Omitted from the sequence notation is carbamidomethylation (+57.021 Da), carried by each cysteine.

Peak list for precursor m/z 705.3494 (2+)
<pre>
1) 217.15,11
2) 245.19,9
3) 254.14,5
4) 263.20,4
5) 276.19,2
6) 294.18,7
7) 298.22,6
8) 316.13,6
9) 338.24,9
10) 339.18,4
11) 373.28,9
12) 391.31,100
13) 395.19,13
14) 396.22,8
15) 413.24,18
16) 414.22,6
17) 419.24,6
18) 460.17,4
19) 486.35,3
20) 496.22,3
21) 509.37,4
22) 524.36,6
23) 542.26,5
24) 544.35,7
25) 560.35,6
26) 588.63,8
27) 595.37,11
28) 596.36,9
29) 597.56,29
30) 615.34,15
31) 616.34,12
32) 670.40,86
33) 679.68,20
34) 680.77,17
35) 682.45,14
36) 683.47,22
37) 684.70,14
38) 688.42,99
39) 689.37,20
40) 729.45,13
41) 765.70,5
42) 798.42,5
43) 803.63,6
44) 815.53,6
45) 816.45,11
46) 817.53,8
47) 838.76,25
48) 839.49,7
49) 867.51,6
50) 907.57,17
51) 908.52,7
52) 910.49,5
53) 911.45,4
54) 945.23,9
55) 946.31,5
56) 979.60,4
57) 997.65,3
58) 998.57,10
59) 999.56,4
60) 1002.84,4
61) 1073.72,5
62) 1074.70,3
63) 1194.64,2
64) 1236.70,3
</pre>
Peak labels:
338.24,y2 +YR
395.19,y3 +G
595.37,y5 +SL
682.45,y6 +S
979.60,y9 +IAI
544.35,b5
615.34,b6 +A
815.53,b8 +IS
413.24,b4-H2O
997.65,b10-H2O
414.22,b4-H2O iso1
Candidate sequences:
1. [+27.9949]-EGSEIAISSLGYR: very weak, 30%
2. EGS[+27.9949]EIAISSLGYR: very weak, 5%
3. none of these: moderate, 65%
The site of the modification is ambiguous.
Neutral mass: 1408.684 Da

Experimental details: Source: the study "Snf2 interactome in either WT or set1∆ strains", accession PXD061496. The analysed material came from Saccharomyces cerevisiae. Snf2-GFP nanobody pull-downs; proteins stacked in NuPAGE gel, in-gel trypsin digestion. Digestion was done with trypsin. The mass spectrometer was Orbitrap Fusion. MS2 resolution: low (0.5 m/z tolerance).